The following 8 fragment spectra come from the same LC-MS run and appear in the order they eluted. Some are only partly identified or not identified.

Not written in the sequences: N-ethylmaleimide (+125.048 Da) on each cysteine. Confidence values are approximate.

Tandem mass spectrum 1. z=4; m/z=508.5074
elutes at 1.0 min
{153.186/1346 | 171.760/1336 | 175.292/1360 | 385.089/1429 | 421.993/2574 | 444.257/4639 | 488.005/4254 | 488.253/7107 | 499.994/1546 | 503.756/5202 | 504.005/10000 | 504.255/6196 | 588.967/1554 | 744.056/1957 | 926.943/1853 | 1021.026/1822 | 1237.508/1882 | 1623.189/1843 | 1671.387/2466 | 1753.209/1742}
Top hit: unknown
Precursor neutral mass: 2030.000 Da

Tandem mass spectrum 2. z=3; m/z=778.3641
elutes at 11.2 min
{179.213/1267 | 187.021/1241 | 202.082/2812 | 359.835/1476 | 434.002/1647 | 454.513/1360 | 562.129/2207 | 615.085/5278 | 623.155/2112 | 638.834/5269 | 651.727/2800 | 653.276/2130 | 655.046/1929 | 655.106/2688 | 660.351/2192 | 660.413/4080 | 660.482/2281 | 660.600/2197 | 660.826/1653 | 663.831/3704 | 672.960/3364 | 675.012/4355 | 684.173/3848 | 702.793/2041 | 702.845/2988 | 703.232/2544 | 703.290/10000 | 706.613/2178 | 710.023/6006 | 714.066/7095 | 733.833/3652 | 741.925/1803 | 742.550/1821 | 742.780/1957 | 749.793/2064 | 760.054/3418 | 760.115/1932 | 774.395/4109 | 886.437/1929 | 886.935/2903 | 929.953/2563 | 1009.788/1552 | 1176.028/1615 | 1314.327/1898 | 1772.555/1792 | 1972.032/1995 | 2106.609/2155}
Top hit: none found
Precursor neutral mass: 2332.070 Da

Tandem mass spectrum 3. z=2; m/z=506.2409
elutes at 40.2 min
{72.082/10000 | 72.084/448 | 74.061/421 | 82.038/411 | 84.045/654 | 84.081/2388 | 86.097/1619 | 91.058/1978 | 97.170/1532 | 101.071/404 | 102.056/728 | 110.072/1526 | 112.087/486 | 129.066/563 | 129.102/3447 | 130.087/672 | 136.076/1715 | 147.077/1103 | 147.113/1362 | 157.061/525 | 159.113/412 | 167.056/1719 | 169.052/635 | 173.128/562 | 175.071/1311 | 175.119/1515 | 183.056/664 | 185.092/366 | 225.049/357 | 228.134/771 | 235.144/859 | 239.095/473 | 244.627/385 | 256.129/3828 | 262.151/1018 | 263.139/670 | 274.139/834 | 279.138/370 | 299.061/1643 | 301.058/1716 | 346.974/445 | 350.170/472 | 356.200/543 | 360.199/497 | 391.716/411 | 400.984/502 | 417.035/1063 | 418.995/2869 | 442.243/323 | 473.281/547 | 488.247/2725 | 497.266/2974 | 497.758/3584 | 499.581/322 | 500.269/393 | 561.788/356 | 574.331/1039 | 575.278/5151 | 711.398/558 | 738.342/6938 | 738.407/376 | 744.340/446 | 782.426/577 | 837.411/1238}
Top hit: SSVYSPESR
Estimated probability: 0.95
Molecular formula: C42H66N12O17
Calculated mass: 1010.4669 Da
Matched intensity: 50%
Precursor neutral mass: 1010.467 Da
Order not fixed by the main ion series: P6-E7
Assignments:
175.12 → y1
262.15 → y2
488.25 → y4
244.63 → y4^2
575.28 → y5
738.34 → y6
837.41 → y7
175.07 → b2
274.14 → b3
279.14 → y5-H2O^2
157.06 → b2-H2O
256.13 → b3-H2O
147.08 → a2
185.09 → internal-SP
235.14 → internal-VY-CO
263.14 → internal-VY
350.17 → internal-SVY
72.08 → imm V
84.05 → imm E-H2O
102.06 → imm E
112.09 → imm R-NH3
136.08 → imm Y

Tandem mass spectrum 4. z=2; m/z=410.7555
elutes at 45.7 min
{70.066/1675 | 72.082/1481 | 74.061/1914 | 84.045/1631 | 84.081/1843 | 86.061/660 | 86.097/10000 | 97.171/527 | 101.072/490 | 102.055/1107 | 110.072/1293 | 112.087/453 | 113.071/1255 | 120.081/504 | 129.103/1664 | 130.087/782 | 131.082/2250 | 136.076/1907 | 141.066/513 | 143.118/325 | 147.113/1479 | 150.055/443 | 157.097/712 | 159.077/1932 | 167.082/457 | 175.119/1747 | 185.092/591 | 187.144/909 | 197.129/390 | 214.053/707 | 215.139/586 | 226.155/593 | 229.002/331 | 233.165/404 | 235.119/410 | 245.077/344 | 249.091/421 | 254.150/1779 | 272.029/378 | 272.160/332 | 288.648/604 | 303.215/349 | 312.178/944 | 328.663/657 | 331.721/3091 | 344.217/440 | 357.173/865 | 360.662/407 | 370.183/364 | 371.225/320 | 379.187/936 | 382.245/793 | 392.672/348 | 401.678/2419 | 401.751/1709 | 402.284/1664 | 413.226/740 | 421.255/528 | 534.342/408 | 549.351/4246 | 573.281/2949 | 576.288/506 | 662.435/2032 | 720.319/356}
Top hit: GTLFVRK
Estimated probability: 0.95
Molecular formula: C38H65N11O9
Calculated mass: 819.4967 Da
Matched intensity: 57%
Precursor neutral mass: 819.496 Da
Order not fixed by the main ion series: none
Assignments:
147.11 → y1
303.22 → y2
402.28 → y3
549.35 → y4
662.44 → y5
331.72 → y5^2
382.25 → y6^2
159.08 → b2
272.16 → b3
129.10 → y1-H2O
130.09 → y1-NH3
141.07 → b2-H2O
254.15 → b3-H2O
131.08 → a2
401.75 → precursor-H2O^2
187.14 → internal-TL-CO
197.13 → internal-TL-H2O
215.14 → internal-TL
72.08 → imm V
74.06 → imm T
84.08 → imm K-NH3
86.10 → imm L/I
112.09 → imm R-NH3
120.08 → imm F

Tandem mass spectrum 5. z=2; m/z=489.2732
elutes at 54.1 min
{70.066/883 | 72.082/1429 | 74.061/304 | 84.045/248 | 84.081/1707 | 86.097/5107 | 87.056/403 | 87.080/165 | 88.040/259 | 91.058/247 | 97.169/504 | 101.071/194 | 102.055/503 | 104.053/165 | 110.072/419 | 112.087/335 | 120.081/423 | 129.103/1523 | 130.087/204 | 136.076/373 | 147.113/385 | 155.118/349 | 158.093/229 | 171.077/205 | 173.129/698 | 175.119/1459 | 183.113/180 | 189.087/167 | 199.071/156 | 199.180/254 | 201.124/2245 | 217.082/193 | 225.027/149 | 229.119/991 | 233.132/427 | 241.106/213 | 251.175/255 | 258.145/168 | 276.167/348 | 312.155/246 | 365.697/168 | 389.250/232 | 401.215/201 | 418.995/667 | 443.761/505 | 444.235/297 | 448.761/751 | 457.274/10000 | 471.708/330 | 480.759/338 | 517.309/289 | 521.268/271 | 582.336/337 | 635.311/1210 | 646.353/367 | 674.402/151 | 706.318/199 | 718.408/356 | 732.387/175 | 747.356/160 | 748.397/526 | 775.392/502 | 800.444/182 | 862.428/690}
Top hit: no peptide assigned
Precursor neutral mass: 976.532 Da

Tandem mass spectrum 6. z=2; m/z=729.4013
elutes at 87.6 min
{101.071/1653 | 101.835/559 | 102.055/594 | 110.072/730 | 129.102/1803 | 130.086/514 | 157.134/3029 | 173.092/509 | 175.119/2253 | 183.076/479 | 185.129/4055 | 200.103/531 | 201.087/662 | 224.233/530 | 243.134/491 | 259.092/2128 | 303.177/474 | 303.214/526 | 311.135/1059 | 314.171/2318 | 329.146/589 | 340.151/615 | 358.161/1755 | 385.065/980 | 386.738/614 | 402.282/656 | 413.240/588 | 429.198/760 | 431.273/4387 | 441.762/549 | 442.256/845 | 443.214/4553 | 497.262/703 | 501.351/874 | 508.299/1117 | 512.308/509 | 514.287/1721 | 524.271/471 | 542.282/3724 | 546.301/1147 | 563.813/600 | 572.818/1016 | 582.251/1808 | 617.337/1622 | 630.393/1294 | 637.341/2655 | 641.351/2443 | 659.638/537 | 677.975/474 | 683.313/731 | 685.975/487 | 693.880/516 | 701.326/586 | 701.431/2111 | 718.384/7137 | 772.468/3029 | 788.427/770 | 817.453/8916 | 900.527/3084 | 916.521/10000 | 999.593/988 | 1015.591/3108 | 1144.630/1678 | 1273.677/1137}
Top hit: LAEEQTLKELQR
Estimated probability: 0.65
Precursor neutral mass: 1456.788 Da
Assignments:
175.12 → y1
303.18 → y2
1015.59 → y8
508.30 → y8^2
1144.63 → y9
572.82 → y9^2
1273.68 → y10
637.34 → y10^2
185.13 → b2
314.17 → b3
443.21 → b4
563.81 → y9-H2O^2
157.13 → a2
101.07 → imm Q
102.06 → imm E

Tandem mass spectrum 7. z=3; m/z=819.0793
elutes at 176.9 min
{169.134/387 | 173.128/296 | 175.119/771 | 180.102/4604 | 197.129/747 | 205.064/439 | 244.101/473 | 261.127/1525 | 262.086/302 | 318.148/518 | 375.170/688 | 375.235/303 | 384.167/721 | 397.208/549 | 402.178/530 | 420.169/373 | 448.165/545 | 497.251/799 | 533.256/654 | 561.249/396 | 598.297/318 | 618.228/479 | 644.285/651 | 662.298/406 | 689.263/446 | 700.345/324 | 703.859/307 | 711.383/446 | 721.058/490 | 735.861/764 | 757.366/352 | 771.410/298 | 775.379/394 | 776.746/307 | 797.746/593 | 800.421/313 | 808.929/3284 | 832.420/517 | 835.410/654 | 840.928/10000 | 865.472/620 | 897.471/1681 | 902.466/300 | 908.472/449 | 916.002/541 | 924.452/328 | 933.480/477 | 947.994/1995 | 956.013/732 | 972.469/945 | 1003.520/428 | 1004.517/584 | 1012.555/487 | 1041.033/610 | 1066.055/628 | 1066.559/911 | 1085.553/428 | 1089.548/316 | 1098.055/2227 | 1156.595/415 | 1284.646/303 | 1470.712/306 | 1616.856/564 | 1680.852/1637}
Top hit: no reliable match
Precursor neutral mass: 2454.216 Da

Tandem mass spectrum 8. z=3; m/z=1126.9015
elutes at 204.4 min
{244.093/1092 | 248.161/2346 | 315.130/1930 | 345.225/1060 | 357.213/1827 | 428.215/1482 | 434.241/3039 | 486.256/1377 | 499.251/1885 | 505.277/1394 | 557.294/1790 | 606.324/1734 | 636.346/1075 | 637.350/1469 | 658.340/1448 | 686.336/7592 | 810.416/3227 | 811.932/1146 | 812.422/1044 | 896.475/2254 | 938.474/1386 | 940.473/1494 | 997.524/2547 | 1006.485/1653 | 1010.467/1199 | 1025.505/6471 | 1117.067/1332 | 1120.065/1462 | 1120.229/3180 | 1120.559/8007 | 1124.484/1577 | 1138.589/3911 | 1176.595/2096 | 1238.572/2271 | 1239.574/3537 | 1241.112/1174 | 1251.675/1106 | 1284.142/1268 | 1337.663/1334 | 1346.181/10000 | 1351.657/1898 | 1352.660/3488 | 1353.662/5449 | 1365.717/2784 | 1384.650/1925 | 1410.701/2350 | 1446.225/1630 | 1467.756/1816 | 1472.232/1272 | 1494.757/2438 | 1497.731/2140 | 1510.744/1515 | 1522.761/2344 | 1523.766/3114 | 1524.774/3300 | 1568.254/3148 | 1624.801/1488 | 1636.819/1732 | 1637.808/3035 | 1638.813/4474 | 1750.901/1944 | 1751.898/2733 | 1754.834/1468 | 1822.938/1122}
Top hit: no reliable match
Precursor neutral mass: 3377.683 Da

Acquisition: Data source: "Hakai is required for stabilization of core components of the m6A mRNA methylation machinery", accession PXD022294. Material from Drosophila melanogaster was analysed. Recorded for this sample: strain: S2R+; material: cells; genotype: control knockdown (lacZ dsRNA). The peptides result from digestion with trypsin. The fragmentation method was HCD, and the measurements were made on Q Exactive Plus.